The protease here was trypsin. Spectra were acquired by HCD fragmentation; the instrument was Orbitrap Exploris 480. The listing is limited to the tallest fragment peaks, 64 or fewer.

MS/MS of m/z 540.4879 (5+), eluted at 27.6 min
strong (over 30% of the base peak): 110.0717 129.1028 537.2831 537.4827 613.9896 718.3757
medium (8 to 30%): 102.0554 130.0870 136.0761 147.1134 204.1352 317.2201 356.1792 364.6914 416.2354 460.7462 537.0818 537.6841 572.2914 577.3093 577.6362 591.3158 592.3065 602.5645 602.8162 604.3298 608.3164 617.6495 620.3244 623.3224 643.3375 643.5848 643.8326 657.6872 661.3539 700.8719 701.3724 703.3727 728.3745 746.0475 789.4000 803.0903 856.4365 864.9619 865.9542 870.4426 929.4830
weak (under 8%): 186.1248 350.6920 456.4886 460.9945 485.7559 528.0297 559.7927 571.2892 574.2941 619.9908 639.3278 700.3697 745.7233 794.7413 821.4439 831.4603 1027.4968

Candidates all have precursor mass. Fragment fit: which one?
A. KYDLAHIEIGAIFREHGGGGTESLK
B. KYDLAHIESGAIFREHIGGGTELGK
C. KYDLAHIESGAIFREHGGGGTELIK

KYDLAHIESGAIFREHIGGGTELGK, choice B. b and y ion matches: 12 for A, 24 for B and 18 for C.

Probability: 0.99
What each peak is: y8 (718.3757); Imm-H (110.0717); y1-H2O (129.1028); prec-NH3^5 isotope (537.2831); prec-NH3^5 2nd isotope (537.4827); b16+++ (623.3224); prec-NH3^5 (537.0818); y7 (661.3539); y2 (204.1352); b6++ (364.6914); b15++ (865.9542); Imm-Y (136.0761); b6 (728.3745); prec-NH3^5 3rd isotope (537.6841); y3 (317.2201); y17++ (864.9619); y7-H2O (643.3375); b5 (591.3158); y1 (147.1134); y13++ isotope (701.3724); y13++ (700.8719); y18++ (929.4830); y17-NH3++ (856.4365); y18+++ isotope (620.3244); b6-NH3++ (356.1792); y19+++ (657.6872); y1-NH3 (130.0870); y20+++ (703.3727); Imm-E (102.0554); y23+++ (803.0903); y9++ (416.2354); b15+++ (577.6362); y6 (604.3298); b8++ (485.7559); y18+++ (619.9908); b5-NH3 (574.2941); y8-H2O (700.3697); y2-H2O (186.1248); b22+++ (794.7413); y9 (831.4603); y16++ (821.4439)